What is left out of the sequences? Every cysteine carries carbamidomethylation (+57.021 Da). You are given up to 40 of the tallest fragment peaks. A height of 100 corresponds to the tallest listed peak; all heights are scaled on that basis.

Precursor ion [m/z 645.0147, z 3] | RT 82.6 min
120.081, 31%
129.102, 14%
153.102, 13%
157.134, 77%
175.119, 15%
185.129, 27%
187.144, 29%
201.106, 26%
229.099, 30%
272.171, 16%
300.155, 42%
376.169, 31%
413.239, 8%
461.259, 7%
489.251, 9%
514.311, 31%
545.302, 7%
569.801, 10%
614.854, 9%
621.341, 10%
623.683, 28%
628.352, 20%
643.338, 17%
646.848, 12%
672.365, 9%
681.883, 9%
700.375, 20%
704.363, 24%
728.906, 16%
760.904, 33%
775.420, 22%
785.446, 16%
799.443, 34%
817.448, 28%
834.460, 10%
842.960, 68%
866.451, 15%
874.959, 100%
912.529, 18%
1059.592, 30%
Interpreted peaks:
| m/z | ion |
|---|---|
| 175.12 | y(1) +R |
| 514.31 | y(4) +PNK |
| 628.35 | y(5) +N |
| 775.42 | y(6) +F |
| 646.85 | y(10)²⁺ |
| 704.36 | y(11)²⁺ +D |
| 760.90 | y(12)²⁺ +L |
| 817.45 | y(13)²⁺ +L |
| 545.30 | y(13)³⁺ |
| 874.96 | y(14)²⁺ +D |
| 621.34 | y(15)³⁺ +L |
| 185.13 | b(2) +AL |
| 300.16 | b(3) +D |
| 413.24 | b(4) +L |
| 672.37 | y(11)-CH4SO²⁺ |
| 728.91 | y(12)-CH4SO²⁺ |
| 785.45 | y(13)-CH4SO²⁺ |
| 842.96 | y(14)-CH4SO²⁺ |
| 866.45 | y(14)-NH3²⁺ |
| 157.13 | a(2) |
| 623.68 | parent-CH4SO³⁺ |
| 120.08 | immonium F |
First choice: ALDLLDRM[Oxidation]LTFNPNKR (prob. 99%)
Mods: oxidation on M8
Formula: C84H141N25O25S
Error: -1.5 ppm
Source protein: Mitogen-activated protein kinase 3 (MAPK3, P27361)
Order taken from the database: R7-T10, P13-K15

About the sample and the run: This one is from Homo sapiens. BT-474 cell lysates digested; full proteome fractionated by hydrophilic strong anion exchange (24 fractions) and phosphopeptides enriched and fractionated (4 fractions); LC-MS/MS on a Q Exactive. The sample: material: cultured breast cancer cells. Protease: trypsin. Fragmentation type: HCD.